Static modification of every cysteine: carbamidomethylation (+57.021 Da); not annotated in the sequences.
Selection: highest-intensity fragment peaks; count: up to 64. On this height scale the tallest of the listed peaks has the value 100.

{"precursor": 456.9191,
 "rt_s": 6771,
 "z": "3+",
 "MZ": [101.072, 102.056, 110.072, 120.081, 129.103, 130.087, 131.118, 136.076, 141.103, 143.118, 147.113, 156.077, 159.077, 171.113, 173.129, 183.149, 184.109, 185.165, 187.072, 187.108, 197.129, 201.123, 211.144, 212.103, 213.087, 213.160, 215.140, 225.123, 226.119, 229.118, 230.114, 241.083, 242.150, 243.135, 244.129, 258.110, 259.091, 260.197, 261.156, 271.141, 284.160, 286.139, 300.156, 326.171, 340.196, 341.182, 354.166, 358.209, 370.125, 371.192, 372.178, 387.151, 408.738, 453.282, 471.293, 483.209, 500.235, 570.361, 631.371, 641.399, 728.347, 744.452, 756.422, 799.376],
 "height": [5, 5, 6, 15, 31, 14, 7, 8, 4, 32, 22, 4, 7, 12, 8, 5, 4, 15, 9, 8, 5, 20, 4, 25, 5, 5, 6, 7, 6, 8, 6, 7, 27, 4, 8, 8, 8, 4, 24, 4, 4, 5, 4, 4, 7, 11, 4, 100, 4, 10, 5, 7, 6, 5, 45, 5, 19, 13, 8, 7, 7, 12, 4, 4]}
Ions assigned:
147.113 y1 +K
261.156 y2 +N
358.209 y3 +P
471.293 y4 +L
570.361 y5 +V
641.399 y6 +A
756.422 y7 +D
242.150 b2 +LQ
371.192 b3 +E
500.235 b4 +E
728.347 b6 +ID
799.376 b7 +A
129.103 y1-H2O
130.087 y1-NH3
244.129 y2-NH3
340.196 y3-H2O
341.182 y3-NH3
453.282 y4-H2O
225.123 b2-NH3
354.166 b3-NH3
483.209 b4-NH3
143.118 internal-AV-CO
159.077 internal-DA-CO
171.113 internal-AV
183.149 internal-LP-CO
184.109 internal-PN-CO
185.165 internal-VL-CO
187.072 internal-DA
201.123 internal-ID-CO
211.144 internal-LP
212.103 internal-PN
213.160 internal-VL
215.140 internal-EI-CO
229.118 internal-ID
230.114 internal-QE-CO
241.083 internal-EE-H2O
243.135 internal-EI
258.110 internal-QE
259.091 internal-EE
286.139 internal-DAV
300.156 internal-IDA
372.178 internal-EEI
387.151 internal-QEE
101.072 immonium Q
102.056 immonium E
Best hit: LQEEIDAVLPNK
Reliability: very strong
Molecular formula: C60H101N15O21
Theoretical neutral mass: 1367.7296 Da
Share of listed intensity explained: 83%
Observed mass: 1367.735 Da
Order taken from the database: L1-Q2

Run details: The sample was obtained from Homo sapiens. The sample: method: Q Exactive, LC-MS/MS. Protease for the digest: trypsin. Dissociation method: HCD.